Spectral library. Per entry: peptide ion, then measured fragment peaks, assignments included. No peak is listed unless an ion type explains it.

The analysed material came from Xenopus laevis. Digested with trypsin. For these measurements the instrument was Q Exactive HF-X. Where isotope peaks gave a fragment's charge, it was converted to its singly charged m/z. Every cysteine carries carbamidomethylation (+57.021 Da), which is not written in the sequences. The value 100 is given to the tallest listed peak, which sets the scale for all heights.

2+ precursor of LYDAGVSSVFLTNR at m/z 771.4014
136.0757 37 imm. Y
249.1592 39 a2
277.1540 17 b2
392.1816 23 b3
650.3621 15 y5
749.4304 15 y6
836.4612 22 y7
923.4907 100 y8
1079.5826 54 y10
1150.6176 13 y11
1265.6445 71 y12
Estimated probability: 99%

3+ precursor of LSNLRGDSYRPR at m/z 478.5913
136.0757 2 imm. Y
173.1284 3 a2
175.1188 2 y1
201.1234 2 b2
272.1715 2 y2
651.8369 2 y11-18^2
678.3671 25 y5
756.3985 9 b7
850.4160 2 y7
989.4910 1 y8-17
1102.5741 2 y9-17
1162.5962 1 b10
1216.6166 8 y10-17
1233.6425 2 y10
1259.6475 3 b11
1303.6490 27 y11-17
1320.6733 10 y11
1433.7582 100 p
Estimated probability: 99%

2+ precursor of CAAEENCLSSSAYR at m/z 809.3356
102.0554 4 imm. E
115.0869 2 int AA-28
133.0430 23 a1
136.0764 3 imm. Y
143.0815 6 int AA
158.0928 3 y1-17
173.0923 5 int AE-28
175.1190 19 y1
201.0868 14 int AE
204.0800 77 a2
232.0750 75 b2
244.0925 2 int EN
259.0929 4 int EE
272.1225 4 int AAE
285.1032 4 b3-18
303.1122 95 b3
321.1555 3 y2-17
330.1296 7 int AEE
338.1823 7 y2
392.1919 3 y3-17
404.1266 3 int ENC
404.1598 5 a4
409.2202 8 y3
432.1552 15 b4
444.1716 2 int AEEN
496.2508 15 y4
529.2396 2 y9^2
561.1979 8 b5
583.2838 28 y5
653.2905 2 y6-17
670.3152 78 y6
675.2400 2 b6
783.3986 56 y7
818.2386 2 b7-17
835.2722 3 b7
926.4043 2 y8-17
943.4307 49 y8
1040.4528 9 y9-17
1057.4724 100 y9
1168.5074 5 y10-18
1169.4929 9 y10-17
1186.5151 85 y10
1297.5394 11 y11-18
1315.5573 77 y11
1368.5782 8 y12-18
1386.5952 89 y12
1457.6215 2 y13
Estimated probability: 99%